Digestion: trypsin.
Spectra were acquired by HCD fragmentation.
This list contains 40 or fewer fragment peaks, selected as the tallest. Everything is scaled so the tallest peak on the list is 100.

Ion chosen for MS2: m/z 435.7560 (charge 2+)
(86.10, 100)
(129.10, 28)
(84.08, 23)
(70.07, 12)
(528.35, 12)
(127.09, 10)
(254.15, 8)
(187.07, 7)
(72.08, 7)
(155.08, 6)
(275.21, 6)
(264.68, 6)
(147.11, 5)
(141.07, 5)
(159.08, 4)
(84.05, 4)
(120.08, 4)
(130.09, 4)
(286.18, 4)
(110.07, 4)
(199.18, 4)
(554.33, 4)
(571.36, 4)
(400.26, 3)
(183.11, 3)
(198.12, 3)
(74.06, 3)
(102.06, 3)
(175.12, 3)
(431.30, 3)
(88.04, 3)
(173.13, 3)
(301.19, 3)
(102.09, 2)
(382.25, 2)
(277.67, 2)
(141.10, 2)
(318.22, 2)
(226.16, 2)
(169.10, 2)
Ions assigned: 147.11 -> y1+ +K, 318.22 -> y2+ +K(carb), 571.36 -> y5+ +PGV, 286.18 -> y5++, 187.07 -> b2+ +AD, 129.10 -> y1-H2O+, 130.09 -> y1-NH3+, 301.19 -> y2-NH3+, 400.26 -> y3-NH3+, 554.33 -> y5-NH3+, 277.67 -> y5-NH3++, 159.08 -> a2+, 127.09 -> internal PG-CO, 155.08 -> internal PG, 254.15 -> internal PGV, 70.07 -> immonium P, 72.08 -> immonium V, 84.08 -> immonium K-NH3, 86.10 -> immonium L/I, 88.04 -> immonium D
Interpretation: ADLPGVK(carb)K
Probability: 55%
Lower-ranked matches: another sequence or form (45%)
Precursor neutral mass: 869.497 Da